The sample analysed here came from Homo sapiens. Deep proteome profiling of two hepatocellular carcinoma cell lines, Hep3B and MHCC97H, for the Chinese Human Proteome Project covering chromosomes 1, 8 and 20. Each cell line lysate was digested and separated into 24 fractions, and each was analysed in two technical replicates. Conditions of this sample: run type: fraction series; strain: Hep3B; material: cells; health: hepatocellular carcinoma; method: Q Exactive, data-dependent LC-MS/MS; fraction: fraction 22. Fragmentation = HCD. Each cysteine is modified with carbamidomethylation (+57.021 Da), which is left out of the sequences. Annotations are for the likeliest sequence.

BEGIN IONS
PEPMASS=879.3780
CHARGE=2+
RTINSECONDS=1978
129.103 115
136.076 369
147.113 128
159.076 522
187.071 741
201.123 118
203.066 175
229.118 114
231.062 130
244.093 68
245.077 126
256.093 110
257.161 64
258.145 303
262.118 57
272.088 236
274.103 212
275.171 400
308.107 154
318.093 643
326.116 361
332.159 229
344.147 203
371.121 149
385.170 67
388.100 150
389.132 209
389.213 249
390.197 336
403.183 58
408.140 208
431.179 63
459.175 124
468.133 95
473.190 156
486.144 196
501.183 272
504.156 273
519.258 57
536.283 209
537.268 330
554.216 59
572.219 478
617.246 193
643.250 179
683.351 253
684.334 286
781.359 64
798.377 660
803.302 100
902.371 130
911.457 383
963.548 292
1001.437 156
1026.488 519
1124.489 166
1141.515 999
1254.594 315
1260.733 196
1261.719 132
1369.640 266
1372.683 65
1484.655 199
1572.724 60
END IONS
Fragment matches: 147.113 (y1); 275.171 (y2); 390.197 (y3); 537.268 (y4); 684.334 (y5); 798.377 (y6); 911.457 (y7); 1026.488 (y8); 1141.515 (y9); 1254.594 (y10); 1369.640 (y11); 1484.655 (y12); 187.071 (b2); 274.103 (b3); 389.132 (b4); 504.156 (b5); 617.246 (b6); 129.103 (y1-H2O); 257.161 (y2-H2O); 258.145 (y2-NH3); 519.258 (y4-H2O); 781.359 (y6-NH3); 1124.489 (y9-NH3); 256.093 (b3-H2O); 371.121 (b4-H2O); 486.144 (b5-H2O); 159.076 (a2); 201.123 (int(DL-CO)); 203.066 (int(SD)); 229.118 (int(DL)); 231.062 (int(DD)); 244.093 (int(N(+0.98)Q)); 262.118 (int(NF)); 318.093 (int(SDD)); 344.147 (int(DDL)); 431.179 (int(SDDL)); 459.175 (int(DDLD))
Best hit: DASDDLDDLNFFN(+0.98)QK (prob. 0.90) or DASDDLDDLN(+0.98)FFNQK (prob. 0.05)
Modifications: deamidation on N13 | Calculated mass: 1756.7428 Da | Mass error: -0.8 ppm | Explained intensity: 66% | Protein's organism: Homo sapiens